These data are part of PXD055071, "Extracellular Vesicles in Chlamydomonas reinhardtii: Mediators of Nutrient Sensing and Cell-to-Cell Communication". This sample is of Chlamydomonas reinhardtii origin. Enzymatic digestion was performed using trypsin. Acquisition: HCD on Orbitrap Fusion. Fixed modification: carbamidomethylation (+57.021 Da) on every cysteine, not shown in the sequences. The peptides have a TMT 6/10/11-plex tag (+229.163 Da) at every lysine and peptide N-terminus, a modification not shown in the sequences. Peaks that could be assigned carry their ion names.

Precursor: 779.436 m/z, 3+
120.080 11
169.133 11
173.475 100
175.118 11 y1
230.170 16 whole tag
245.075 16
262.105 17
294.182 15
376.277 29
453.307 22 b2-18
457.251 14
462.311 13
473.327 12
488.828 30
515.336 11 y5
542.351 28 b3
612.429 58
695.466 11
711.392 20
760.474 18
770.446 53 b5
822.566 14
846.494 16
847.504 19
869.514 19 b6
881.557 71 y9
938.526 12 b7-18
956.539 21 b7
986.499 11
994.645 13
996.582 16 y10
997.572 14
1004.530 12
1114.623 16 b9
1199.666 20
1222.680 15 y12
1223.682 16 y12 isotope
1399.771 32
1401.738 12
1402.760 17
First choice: LQAPMVSTGPEDPVAVVAGLR
Certainty: 0.90
Modified residues: only the fixed ones; Theoretical neutral mass: 2335.2773 Da; Intensity explained: 37%; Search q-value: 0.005; Residues whose order the peaks leave open: L1-A3, P4-M5, T8-G9, P10-E11, P13-V16, V17-L20